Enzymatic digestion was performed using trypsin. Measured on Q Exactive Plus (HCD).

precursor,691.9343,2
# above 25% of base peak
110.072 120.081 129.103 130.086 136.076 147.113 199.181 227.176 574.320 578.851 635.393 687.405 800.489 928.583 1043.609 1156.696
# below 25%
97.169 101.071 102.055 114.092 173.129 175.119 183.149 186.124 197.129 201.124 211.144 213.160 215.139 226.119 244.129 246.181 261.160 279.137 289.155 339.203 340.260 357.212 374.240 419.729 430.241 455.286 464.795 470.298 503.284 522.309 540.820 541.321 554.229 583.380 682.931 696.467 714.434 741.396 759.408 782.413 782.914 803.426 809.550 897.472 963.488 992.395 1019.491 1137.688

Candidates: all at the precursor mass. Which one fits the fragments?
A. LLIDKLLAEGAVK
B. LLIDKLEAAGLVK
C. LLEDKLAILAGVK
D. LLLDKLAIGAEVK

LLIDKLLAEGAVK, option A.

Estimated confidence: 99%
Fragment ions: 102.055 is immonium E; 129.103 is y1-H2O; 130.086 is y1-NH3; 147.113 is y1; 199.181 is a2; 227.176 is b2; 244.129 is int(DK); 246.181 is y2; 340.260 is b3; 357.212 is y4-NH3; 374.240 is y4; 455.286 is b4; 464.795 is y9 2+; 470.298 is int(LIDK); 503.284 is y5; 522.309 is y10 2+; 574.320 is y6; 578.851 is y11 2+; 583.380 is b5; 635.393 is y12 2+; 682.931 is precursor-H2O 2+; 687.405 is y7; 696.467 is b6; 800.489 is y8; 809.550 is b7; 928.583 is y9; 1043.609 is y10; 1137.688 is b11; 1156.696 is y11